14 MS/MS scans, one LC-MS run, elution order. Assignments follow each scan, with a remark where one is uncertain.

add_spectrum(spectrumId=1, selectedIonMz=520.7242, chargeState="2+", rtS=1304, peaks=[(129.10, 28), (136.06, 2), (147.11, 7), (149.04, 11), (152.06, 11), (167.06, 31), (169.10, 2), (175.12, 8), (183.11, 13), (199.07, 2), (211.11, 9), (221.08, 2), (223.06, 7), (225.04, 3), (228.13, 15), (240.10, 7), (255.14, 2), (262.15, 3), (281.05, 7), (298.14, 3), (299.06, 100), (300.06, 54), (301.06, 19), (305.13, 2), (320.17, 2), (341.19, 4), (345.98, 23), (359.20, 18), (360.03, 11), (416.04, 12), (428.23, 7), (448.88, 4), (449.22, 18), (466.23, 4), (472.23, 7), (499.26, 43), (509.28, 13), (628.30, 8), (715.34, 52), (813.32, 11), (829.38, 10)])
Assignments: 175.12 -> y1 +R, 262.15 -> y2 +S, 359.20 -> y3 +P, 813.32 -> y7, 228.13 -> b2 +LN, 341.19 -> y3-18, 428.23 -> y4-98, 499.26 -> y5-98, 628.30 -> y6-98, 715.34 -> y7-98, 829.38 -> y8-98, 211.11 -> b2-17, 298.14 -> b3-17
Interpretation: LNSEAS[+79.9663]PSR
How sure: near certain
Mods: phosphorylation on S6
Calculated monoisotopic mass: 1039.4336 Da
Intensity explained: 32%
Source protein: Chromatin assembly factor 1 subunit A (CHAF1A, Q13111)
Residues the ladder does not order: L1-N2, S3-S6

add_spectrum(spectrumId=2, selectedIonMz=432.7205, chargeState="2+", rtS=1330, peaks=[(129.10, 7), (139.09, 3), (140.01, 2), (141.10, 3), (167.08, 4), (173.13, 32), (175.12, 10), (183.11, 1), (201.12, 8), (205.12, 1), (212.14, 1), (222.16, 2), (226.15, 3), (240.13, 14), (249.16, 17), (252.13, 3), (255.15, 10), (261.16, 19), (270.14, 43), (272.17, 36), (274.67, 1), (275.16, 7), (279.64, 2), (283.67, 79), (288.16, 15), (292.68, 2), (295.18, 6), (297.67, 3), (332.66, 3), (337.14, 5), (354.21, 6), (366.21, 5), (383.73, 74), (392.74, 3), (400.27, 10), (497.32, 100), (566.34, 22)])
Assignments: 175.12 -> y1 +R, 272.17 -> y2 +P, 400.27 -> y3 +K, 497.32 -> y4 +P, 249.16 -> y4^2+, 332.66 -> y5^2+ +S[+79.9663], 201.12 -> b2 +SL, 566.34 -> y5-98, 283.67 -> y5-98^2+, 183.11 -> b2-18, 270.14 -> b3-98, 173.13 -> a2, 383.73 -> parent-98^2+, 226.15 -> PK internal
Interpretation: SLS[+79.9663]PKPR
How sure: near certain
Mods: phosphorylation on S3
Calculated monoisotopic mass: 863.4266 Da
Intensity explained: 78%
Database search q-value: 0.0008
Source protein: Serine/threonine-protein kinase PRP4 homolog (PRP4K, Q13523)
Residues the ladder does not order: S1-L2

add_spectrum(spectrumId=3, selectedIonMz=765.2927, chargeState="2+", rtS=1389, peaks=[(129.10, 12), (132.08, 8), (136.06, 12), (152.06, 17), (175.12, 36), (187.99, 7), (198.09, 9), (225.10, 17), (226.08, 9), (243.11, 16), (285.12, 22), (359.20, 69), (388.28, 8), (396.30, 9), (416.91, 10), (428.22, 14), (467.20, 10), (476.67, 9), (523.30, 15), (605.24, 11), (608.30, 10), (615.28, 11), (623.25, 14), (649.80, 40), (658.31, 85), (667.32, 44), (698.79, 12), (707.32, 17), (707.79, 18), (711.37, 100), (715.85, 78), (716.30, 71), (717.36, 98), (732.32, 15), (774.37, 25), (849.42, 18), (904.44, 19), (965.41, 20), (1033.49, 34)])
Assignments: 175.12 -> y1 +R, 359.20 -> y3 +PS, 243.11 -> b2 +NQ, 467.20 -> b4 +SH, 428.22 -> y4-98, 711.37 -> y7-98, 965.41 -> y9-98, 225.10 -> b2-18, 226.08 -> b2-17, 623.25 -> b6-98, 716.30 -> parent-98^2+
Interpretation: NQSHSS[+79.9663]PSVS[+79.9663]PSR
How sure: toss-up
Close rivals: NQSHS[+79.9663]SPSVS[+79.9663]PSR (toss-up)
Too few site-determining ions to place the modification firmly.
Source protein: E3 ubiquitin-protein ligase RBBP6 (RBBP6, Q7Z6E9)

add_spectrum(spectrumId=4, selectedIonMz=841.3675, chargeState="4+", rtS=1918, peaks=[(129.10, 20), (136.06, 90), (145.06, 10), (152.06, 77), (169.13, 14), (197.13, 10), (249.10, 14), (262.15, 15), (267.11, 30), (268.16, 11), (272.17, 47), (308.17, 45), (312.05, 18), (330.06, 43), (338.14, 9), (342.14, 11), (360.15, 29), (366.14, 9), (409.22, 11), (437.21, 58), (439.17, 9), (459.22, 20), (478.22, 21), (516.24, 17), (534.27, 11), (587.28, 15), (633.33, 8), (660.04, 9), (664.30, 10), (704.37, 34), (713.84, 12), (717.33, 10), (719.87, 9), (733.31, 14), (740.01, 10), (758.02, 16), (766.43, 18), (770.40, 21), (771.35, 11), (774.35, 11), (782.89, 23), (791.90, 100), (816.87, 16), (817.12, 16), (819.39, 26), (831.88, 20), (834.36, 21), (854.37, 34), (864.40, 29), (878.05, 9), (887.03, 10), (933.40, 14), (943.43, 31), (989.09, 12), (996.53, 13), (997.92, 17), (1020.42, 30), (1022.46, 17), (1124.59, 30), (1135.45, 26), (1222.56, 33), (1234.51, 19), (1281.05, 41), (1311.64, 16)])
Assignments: 262.15 -> y2 +SR, 478.22 -> y4 +SE, 887.03 -> y24^3+, 308.17 -> b3 +VAH, 437.21 -> b4 +E, 534.27 -> b5 +P, 633.33 -> b6 +V, 704.37 -> b7 +A, 733.31 -> y7-98, 834.36 -> y8-98, 1020.42 -> y10-98, 1135.45 -> y11-98, 1234.51 -> y12-98, 717.33 -> y14-98^2+, 933.40 -> y18-98^2+, 997.92 -> y19-98^2+, 1281.05 -> y24-98^2+, 943.43 -> b18-17^2+, 409.22 -> a4, 816.87 -> parent-98^4+, 268.16 -> PVA internal, 338.14 -> AHE internal, 817.12 -> parent-98^4+ isotope
Interpretation: VAHEPVAPPEDKESESEAKVDGETAS[+79.9663]DSESR
How sure: very likely
Mods: phosphorylation on S26
Calculated monoisotopic mass: 3361.4471 Da
Intensity explained: 33%
Source protein: Phosphatidate cytidylyltransferase 2 (CDS2, O95674)
Residues the ladder does not order: V1-H3, P8-D27, S28-E29, S30-R31

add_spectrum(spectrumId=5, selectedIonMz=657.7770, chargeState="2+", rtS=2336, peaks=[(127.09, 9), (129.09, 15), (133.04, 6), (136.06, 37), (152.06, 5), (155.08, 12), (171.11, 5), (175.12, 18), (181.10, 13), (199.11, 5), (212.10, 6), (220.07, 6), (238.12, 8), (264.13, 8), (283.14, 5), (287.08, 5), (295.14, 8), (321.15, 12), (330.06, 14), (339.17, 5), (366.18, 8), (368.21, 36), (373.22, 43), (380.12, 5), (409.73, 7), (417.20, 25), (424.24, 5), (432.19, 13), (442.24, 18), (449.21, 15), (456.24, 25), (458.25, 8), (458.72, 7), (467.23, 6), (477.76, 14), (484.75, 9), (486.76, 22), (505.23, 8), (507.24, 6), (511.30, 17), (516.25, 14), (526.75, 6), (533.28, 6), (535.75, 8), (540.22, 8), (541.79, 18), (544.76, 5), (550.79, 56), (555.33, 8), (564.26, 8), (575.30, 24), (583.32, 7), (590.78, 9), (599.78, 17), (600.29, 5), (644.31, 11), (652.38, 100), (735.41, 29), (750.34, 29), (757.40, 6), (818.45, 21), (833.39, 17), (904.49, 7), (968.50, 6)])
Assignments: 175.12 -> y1 +R, 373.22 -> y3 +PT, 540.22 -> y4 +S[+79.9663], 283.14 -> b4, 442.24 -> y4-98, 555.33 -> y5-98, 652.38 -> y6-98, 833.39 -> y7-98, 417.20 -> y7-98^2+, 516.25 -> y9-98^2+, 544.76 -> y10-98^2+, 366.18 -> b5-18, 467.23 -> b6-98, 212.10 -> GGP internal, 380.12 -> PTT[+79.9663] internal
Interpretation: AGGPTT[+79.9663]PLS[+79.9663]PTR
How sure: near certain
Mods: phosphorylation on T6 and phosphorylation on S9
Calculated monoisotopic mass: 1313.5418 Da
Intensity explained: 31%
Source protein: Lamin-B1 (LMNB1, P20700)
Residues the ladder does not order: A1-P4, T5-L8, P10-T11

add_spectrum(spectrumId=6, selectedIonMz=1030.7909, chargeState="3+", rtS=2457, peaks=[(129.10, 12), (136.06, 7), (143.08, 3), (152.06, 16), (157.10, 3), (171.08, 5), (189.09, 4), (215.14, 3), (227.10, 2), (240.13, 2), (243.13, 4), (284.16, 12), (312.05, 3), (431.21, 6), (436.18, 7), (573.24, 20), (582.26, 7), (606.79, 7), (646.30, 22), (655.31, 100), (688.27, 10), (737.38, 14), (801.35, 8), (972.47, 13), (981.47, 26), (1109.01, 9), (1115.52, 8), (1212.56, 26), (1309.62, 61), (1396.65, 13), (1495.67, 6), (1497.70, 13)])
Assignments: 436.18 -> y3 +C[+57.0215]EK, 573.24 -> y4 +H, 688.27 -> y5 +D, 801.35 -> y6 +I, 1212.56 -> y10, 606.79 -> y10^2+, 1309.62 -> y11 +P, 655.31 -> y11^2+, 1396.65 -> y12 +S, 1497.70 -> y13 +T, 189.09 -> b2 +ST, 431.21 -> b4 +LE, 129.10 -> y1-18, 646.30 -> y11-18^2+, 171.08 -> b2-18, 284.16 -> b3-18, 143.08 -> AA internal, 215.14 -> TL internal, 227.10 -> PE internal, 243.13 -> LE internal
Interpretation: STLESEKPGS[+79.9663]PEAAETSPPSNIIDHC[+57.0215]EK
How sure: likely
Close rivals: STLES[+79.9663]EKPGSPEAAETSPPSNIIDHC[+57.0215]EK (long shot)
Too few site-determining ions to place the modification firmly.
Source protein: Remodeling and spacing factor 1 (RSF1, Q96T23)

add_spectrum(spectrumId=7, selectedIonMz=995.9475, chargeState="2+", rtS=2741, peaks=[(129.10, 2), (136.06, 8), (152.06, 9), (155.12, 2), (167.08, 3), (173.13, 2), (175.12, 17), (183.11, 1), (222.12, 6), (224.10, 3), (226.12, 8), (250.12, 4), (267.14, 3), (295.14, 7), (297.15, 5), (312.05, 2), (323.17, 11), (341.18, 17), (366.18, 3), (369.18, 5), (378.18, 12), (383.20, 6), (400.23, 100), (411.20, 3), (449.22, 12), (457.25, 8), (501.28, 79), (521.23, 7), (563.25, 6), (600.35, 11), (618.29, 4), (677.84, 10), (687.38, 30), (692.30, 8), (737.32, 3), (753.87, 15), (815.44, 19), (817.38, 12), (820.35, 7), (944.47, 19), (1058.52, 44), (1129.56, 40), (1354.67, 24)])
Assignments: 175.12 -> y1 +R, 400.23 -> y3 +PQ, 501.28 -> y4 +T, 600.35 -> y5 +V, 687.38 -> y6 +S, 815.44 -> y7 +Q, 944.47 -> y8 +E, 1058.52 -> y9 +N, 1129.56 -> y10 +A, 1354.67 -> y12 +PQ, 677.84 -> y12^2+, 369.18 -> b4, 383.20 -> y3-17, 341.18 -> a4, 226.12 -> PQ internal, 411.20 -> PQAN internal
Interpretation: [-17.0265]-QGSITS[+79.9663]PQANEQSVTPQR
How sure: likely
Close rivals: [-17.0265]-QGSIT[+79.9663]SPQANEQSVTPQR (long shot)
Too few site-determining ions to place the modification firmly.
Source protein: Serine/arginine repetitive matrix protein 2 (SRRM2, Q9UQ35)

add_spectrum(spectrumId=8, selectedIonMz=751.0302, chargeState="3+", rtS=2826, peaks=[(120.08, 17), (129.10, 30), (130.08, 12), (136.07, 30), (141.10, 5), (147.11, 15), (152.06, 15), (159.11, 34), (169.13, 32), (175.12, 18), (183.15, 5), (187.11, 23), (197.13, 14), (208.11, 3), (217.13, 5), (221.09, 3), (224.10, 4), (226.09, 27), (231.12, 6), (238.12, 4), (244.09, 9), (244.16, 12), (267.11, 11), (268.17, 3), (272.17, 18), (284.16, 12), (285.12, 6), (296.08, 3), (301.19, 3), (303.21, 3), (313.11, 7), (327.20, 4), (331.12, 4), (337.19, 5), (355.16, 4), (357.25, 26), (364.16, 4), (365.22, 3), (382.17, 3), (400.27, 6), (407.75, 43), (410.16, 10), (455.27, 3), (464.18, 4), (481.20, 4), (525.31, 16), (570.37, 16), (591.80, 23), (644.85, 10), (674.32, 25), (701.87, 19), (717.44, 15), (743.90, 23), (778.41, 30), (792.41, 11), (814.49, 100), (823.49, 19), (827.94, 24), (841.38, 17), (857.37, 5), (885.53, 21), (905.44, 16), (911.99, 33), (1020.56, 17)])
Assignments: 175.12 -> y1 +R, 272.17 -> y2 +P, 400.27 -> y3 +K, 570.37 -> y5 +GL, 717.44 -> y6 +F, 814.49 -> y7 +P, 407.75 -> y7^2+, 885.53 -> y8 +A, 644.85 -> y12^2+, 743.90 -> y14^2+ +PT, 244.09 -> b2 +EN, 331.12 -> b3 +S, 778.41 -> y15-98^2+, 827.94 -> y16-98^2+, 911.99 -> y18-98^2+, 313.11 -> b3-18, 410.16 -> b4-18, 481.20 -> b5-18, 268.17 -> PAV internal, 120.08 -> imm(F)
Interpretation: ENSPAVS[+79.9663]PTTNSTAPFGLKPR
How sure: near certain
Mods: phosphorylation on S7
Calculated monoisotopic mass: 2250.0682 Da
Intensity explained: 43%
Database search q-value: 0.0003
Source protein: Leucine-rich repeat and calponin homology domain-containing protein 1 (LRCH1, Q9Y2L9)
Residues the ladder does not order: E1-N2, P4-S7, P8-T9, T10-T13, G17-L18

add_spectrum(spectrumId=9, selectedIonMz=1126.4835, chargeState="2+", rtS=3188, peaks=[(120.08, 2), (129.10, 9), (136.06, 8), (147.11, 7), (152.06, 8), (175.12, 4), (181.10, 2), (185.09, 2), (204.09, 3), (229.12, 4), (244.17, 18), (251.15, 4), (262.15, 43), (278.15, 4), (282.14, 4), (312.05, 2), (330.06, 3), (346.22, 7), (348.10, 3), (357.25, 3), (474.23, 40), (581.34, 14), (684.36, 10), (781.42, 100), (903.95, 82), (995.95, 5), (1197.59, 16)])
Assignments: 175.12 -> y1 +R, 262.15 -> y2 +S, 474.23 -> y4 +PD, 684.36 -> y6 +PI, 781.42 -> y7 +P, 1197.59 -> y12, 903.95 -> y19^2+, 348.10 -> b3-98, 185.09 -> PS internal, 282.14 -> PPS internal
Interpretation: S[+79.9663]PT[+79.9663]PPSSAGLGSNSAPPIPDSR
How sure: likely
Close rivals: SPT[+79.9663]PPSS[+79.9663]AGLGSNSAPPIPDSR (long shot)
Too few site-determining ions to place the modification firmly.

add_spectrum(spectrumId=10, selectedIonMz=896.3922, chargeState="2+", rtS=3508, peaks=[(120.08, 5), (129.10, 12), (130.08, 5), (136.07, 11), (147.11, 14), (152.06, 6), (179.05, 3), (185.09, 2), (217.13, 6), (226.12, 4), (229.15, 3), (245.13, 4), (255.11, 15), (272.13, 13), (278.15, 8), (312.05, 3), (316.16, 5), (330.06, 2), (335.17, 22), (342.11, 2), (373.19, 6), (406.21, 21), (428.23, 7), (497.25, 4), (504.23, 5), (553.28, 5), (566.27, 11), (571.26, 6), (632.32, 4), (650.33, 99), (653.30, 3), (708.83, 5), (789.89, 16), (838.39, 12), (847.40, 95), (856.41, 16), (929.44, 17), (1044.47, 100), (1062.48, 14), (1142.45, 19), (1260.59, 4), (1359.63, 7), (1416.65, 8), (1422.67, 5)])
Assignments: 147.11 -> y1 +K, 278.15 -> y2 +M, 335.17 -> y3 +G, 406.21 -> y4 +A, 553.28 -> y5 +F, 650.33 -> y6 +P, 272.13 -> b2 +DR, 497.25 -> b4 +PQ, 1142.45 -> b9, 129.10 -> y1-18, 130.08 -> y1-17, 1422.67 -> y13-98, 789.89 -> y14-98^2+, 255.11 -> b2-17, 566.27 -> b5-98, 653.30 -> b6-98, 929.44 -> b8-98, 1044.47 -> b9-98, 571.26 -> b10-98^2+, 1359.63 -> b12-98, 1416.65 -> b13-98, 708.83 -> b13-98^2+, 847.40 -> parent-98^2+, 217.13 -> PF-28 internal, 226.12 -> PQ internal, 245.13 -> PF internal, 316.16 -> PFA internal, 373.19 -> PFAG internal, 504.23 -> PFAGM internal, 120.08 -> imm(F)
Interpretation: DRPQS[+79.9663]SIYDPFAGMK
How sure: toss-up
Close rivals: DRPQSS[+79.9663]IYDPFAGMK (toss-up)
Too few site-determining ions to place the modification firmly.
Source protein: Phosphoinositide 3-kinase adapter protein 1 (PIK3AP1, Q6ZUJ8)

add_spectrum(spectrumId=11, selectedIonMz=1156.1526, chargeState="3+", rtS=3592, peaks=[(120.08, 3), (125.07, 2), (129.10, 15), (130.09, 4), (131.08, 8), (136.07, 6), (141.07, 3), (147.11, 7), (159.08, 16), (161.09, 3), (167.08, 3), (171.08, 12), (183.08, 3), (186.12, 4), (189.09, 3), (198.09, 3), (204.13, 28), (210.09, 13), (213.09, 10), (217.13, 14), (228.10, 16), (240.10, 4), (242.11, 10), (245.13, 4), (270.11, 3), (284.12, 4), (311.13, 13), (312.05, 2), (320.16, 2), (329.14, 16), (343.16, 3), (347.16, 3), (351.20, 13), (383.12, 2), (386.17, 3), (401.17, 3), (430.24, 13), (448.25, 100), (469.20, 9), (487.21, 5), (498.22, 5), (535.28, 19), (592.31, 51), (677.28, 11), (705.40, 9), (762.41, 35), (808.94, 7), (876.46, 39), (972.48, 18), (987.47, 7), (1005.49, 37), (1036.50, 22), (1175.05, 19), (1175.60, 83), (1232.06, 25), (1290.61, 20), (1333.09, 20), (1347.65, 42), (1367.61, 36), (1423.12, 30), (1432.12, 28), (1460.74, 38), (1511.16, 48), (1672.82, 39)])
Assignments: 147.11 -> y1 +K, 204.13 -> y2 +G, 351.20 -> y3 +F, 448.25 -> y4 +P, 535.28 -> y5 +S, 592.31 -> y6 +G, 705.40 -> y7 +L, 762.41 -> y8 +G, 876.46 -> y9 +N, 1005.49 -> y10 +E, 1175.60 -> y12 +GL, 1347.65 -> y14 +GD, 1460.74 -> y15 +L, 1672.82 -> y17 +PD, 972.48 -> y19^2+ +RD, 1175.05 -> y22^2+ +FEE, 159.08 -> b2 +AS, 347.16 -> b4 +ST, 129.10 -> y1-18, 130.09 -> y1-17, 186.12 -> y2-18, 430.24 -> y4-18, 141.07 -> b2-18, 228.10 -> b3-18, 329.14 -> b4-18, 386.17 -> b5-18, 487.21 -> b6-18, 131.08 -> a2, 161.09 -> ST-28 internal, 171.08 -> ST-18 internal, 189.09 -> ST internal, 213.09 -> DP internal, 217.13 -> PF-28 internal, 242.11 -> GSP internal, 245.13 -> PF internal, 343.16 -> LGDG internal, 498.22 -> PDLGD internal, 120.08 -> imm(F)
Interpretation: ASSTGTES[+79.9663]SDDFEERDPDLGDGLENGLGSPFGK
How sure: toss-up
Close rivals: ASSTGTESS[+79.9663]DDFEERDPDLGDGLENGLGSPFGK (toss-up); ASSTGT[+79.9663]ESSDDFEERDPDLGDGLENGLGSPFGK (long shot)
Too few site-determining ions to place the modification firmly.
Source protein: GEM-interacting protein (GMIP, Q9P107)

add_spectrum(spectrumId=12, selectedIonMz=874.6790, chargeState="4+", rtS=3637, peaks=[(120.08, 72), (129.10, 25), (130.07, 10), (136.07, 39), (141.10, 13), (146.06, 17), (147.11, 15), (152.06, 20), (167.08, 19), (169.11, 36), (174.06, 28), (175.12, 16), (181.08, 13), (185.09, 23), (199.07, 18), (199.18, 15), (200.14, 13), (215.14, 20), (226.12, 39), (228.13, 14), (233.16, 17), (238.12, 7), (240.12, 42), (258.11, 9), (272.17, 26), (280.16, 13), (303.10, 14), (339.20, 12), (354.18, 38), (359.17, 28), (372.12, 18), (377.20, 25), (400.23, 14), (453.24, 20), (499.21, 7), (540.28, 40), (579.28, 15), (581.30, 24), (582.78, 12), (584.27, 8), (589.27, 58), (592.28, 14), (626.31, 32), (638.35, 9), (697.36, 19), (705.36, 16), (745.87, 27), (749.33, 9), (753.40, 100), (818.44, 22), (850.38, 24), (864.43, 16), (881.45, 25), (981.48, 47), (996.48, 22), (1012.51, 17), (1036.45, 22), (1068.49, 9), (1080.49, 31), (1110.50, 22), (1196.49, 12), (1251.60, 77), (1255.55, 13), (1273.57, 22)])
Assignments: 175.12 -> y1 +R, 272.17 -> y2 +P, 400.23 -> y3 +Q, 753.40 -> y6 +PQQ, 377.20 -> y6^2+, 881.45 -> y7 +Q, 996.48 -> y8 +D, 1251.60 -> y11 +PSA, 626.31 -> y11^2+, 745.87 -> y14^2+ +PAA, 864.43 -> y7-17, 339.20 -> QLP internal, 354.18 -> PQQ internal, 453.24 -> PQQV internal, 499.21 -> PSADQ internal, 581.30 -> PQQVQ internal, 638.35 -> PPTTQL internal
Interpretation: [-17.0265]-QT[+79.9663]PTPPTTQLPQQVQPSLPAAPSADQPQQQPR
How sure: toss-up
Close rivals: [-17.0265]-QTPT[+79.9663]PPTTQLPQQVQPSLPAAPSADQPQQQPR (long shot); [-17.0265]-QTPTPPTT[+79.9663]QLPQQVQPSLPAAPSADQPQQQPR (long shot)
Too few site-determining ions to place the modification firmly.

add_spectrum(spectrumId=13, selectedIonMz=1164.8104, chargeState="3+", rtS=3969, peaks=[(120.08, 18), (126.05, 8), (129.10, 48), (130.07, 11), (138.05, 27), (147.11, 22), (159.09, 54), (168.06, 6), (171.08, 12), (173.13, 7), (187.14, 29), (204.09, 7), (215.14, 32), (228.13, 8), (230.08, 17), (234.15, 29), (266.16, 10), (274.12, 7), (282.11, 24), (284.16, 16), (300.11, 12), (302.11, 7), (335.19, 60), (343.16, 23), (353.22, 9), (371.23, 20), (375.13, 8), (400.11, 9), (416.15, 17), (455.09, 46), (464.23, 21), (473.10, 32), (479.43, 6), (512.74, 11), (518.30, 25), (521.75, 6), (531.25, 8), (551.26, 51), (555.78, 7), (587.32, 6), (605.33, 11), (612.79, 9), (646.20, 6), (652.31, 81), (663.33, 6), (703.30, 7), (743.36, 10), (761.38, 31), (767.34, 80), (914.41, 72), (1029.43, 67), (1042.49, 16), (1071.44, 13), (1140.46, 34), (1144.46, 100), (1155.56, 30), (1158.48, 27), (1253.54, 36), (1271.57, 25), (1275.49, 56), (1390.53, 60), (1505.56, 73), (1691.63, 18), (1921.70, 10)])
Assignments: 147.11 -> y1 +K, 234.15 -> y2 +S, 335.19 -> y3 +T, 464.23 -> y4 +E, 551.26 -> y5 +S, 652.31 -> y6 +T, 767.34 -> y7 +D, 914.41 -> y8 +F, 1029.43 -> y9 +D, 1144.46 -> y10 +D, 1275.49 -> y11 +M, 1390.53 -> y12 +D, 1505.56 -> y13 +D, 1691.63 -> y14 +W, 371.23 -> b3 +KLE, 518.30 -> b4 +F, 605.33 -> b5 +S, 1071.44 -> b9, 1158.48 -> b10 +S, 1271.57 -> b11 +L, 129.10 -> y1-18, 353.22 -> b3-18, 587.32 -> b5-18, 761.38 -> b7-98, 1140.46 -> b10-18, 1253.54 -> b11-18, 187.14 -> TI-28 internal, 215.14 -> TI internal, 228.13 -> IN internal, 230.08 -> ND internal, 274.12 -> DW-28 internal, 302.11 -> DW internal, 343.16 -> IND internal, 416.15 -> NDW internal, 120.08 -> imm(F), 159.09 -> imm(W)
Interpretation: KLEFSSS[+79.9663]PDSLSTINDWDDMDDFDTSETSK
How sure: likely
Close rivals: KLEFSS[+79.9663]SPDSLSTINDWDDMDDFDTSETSK (long shot)
Too few site-determining ions to place the modification firmly.
Source protein: RecQ-like DNA helicase BLM (BLM, P54132)

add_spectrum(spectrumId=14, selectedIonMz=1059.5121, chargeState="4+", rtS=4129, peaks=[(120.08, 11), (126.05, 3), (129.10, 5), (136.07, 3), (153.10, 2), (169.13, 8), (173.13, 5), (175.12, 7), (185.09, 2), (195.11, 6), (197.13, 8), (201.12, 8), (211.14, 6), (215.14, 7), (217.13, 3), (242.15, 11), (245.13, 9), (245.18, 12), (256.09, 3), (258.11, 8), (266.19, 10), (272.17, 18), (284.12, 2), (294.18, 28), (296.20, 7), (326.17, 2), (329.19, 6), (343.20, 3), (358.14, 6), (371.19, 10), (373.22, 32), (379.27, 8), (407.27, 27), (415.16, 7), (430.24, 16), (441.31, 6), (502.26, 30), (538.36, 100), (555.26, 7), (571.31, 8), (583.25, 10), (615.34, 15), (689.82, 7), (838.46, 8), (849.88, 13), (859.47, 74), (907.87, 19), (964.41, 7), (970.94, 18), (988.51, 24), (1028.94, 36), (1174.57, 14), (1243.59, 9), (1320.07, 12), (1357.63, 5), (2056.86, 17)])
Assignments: 175.12 -> y1 +R, 272.17 -> y2 +P, 373.22 -> y3 +T, 502.26 -> y4 +E, 615.34 -> y5 +I, 859.47 -> y7 +PF, 430.24 -> y7^2+, 988.51 -> y8 +E, 1174.57 -> y10 +GE, 907.87 -> y15^2+, 571.31 -> b5, 1243.59 -> y11-98, 1357.63 -> y12-98, 296.20 -> b3-18, 838.46 -> b8-18, 173.13 -> a2, 197.13 -> TI-18 internal, 211.14 -> PL internal, 215.14 -> TI internal, 217.13 -> PF-28 internal, 242.15 -> IQ internal, 245.13 -> PF internal, 258.11 -> QE internal, 284.12 -> PGE internal, 343.20 -> TIQ internal, 371.19 -> IQE internal, 120.08 -> imm(F)
Interpretation: VTIQELTAPLLTTAQAKPGETQEEETNS[+79.9663]GEEPFIETPR
How sure: very likely
Mods: phosphorylation on S28
Calculated monoisotopic mass: 4234.0206 Da
Intensity explained: 49%
Source protein: Beclin-1 (BECN1, Q14457)
Residues the ladder does not order: V1-E5, L6-E23, E24-S28, G29-E30, P32-F33

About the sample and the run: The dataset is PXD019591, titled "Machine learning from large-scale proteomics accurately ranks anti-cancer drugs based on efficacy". Taxon: Homo sapiens. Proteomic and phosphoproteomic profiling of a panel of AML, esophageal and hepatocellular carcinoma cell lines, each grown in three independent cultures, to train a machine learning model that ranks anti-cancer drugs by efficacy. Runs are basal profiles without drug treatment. Sample details: material: cancer cell line. Protein digestion was performed with trypsin. Source instrument: Q Exactive Plus.